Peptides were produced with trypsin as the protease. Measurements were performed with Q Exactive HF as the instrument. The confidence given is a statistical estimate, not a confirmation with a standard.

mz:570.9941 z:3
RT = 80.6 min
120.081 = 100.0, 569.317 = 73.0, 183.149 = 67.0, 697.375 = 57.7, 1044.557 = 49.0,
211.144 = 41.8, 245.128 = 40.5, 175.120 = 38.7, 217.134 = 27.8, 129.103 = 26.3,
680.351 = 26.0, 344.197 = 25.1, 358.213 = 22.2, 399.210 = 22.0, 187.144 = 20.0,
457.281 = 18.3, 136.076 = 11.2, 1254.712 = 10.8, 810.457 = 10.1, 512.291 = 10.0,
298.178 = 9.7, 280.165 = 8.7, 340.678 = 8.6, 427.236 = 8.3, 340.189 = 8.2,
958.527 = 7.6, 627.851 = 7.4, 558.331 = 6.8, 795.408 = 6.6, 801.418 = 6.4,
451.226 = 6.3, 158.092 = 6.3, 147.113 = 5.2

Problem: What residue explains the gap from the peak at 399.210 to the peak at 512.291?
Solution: Delta = 113.081; match: leucine or isoleucine (L/I) (residue mass 113.084).

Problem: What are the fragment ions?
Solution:
175.12  y1 +R
399.21  y3 +SH
512.29  y4 +I
569.32  y5 +G
697.38  y6 +Q
810.46  y7 +I
1044.56  y9 +SF
627.85  y11²⁺ +PI
211.14  b2 +LP
358.21  b3 +F
457.28  b4 +V
158.09  y1-NH3
680.35  y6-NH3
340.19  y6-H2O²⁺
340.68  y6-NH3²⁺
183.15  a2
217.13  int. PF-CO
245.13  int. PF
280.17  int. PIS-H2O
298.18  int. PIS
344.20  int. PFV
558.33  int. PISFI
120.08  imm. F

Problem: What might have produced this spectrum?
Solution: LPFVPISFIQGISHR
Chance of being right: 99%
Not ruled out: none found

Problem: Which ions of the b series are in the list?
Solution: b2, b3 and b4.